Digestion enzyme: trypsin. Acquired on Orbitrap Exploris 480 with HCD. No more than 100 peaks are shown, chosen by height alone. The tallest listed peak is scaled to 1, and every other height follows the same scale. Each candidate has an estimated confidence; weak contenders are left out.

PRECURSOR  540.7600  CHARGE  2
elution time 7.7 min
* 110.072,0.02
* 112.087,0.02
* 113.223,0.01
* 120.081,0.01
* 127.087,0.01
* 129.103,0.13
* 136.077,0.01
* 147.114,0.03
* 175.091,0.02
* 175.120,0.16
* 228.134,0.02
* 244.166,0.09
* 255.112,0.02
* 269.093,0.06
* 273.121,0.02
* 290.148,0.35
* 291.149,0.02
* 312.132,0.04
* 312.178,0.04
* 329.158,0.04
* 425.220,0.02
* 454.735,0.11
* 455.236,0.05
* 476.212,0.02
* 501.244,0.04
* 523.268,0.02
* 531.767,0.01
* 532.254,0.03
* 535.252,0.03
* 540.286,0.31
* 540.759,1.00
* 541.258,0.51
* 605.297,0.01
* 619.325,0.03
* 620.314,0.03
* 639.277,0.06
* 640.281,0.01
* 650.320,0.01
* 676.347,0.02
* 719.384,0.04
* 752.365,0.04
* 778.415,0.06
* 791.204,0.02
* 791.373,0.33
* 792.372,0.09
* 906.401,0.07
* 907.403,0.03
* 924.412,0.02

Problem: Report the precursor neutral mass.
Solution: 1079.505 Da, where the mass equals 2 times (m/z − 1.00728).

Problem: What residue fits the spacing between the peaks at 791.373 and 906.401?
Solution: The gap comes to 115.028. The residue that fits is aspartate (D), residue mass 115.027.

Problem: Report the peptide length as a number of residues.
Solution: Residue count: 9.

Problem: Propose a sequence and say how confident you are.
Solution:
#1 GDRLYADDR - 99%

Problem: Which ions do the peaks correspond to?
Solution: 175.120 y1; 290.148 y2; 476.212 y4; 639.277 y5; 752.365 y6; 454.735 y7^2+; 329.158 b3; 676.347 b6; 791.373 b7; 906.401 b8; 273.121 y2-NH3; 312.132 b3-NH3; 425.220 b4-NH3; 540.759 precursor^2+; 112.087 immonium R-NH3; 136.077 immonium Y; 291.149 y2 iso1; 455.236 y7^2+ iso1; 541.258 precursor^2+ iso1; 640.281 y5 iso1; 792.372 b7 iso1; 907.403 b8 iso1

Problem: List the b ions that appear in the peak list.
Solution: b3, b6, b7 and b8.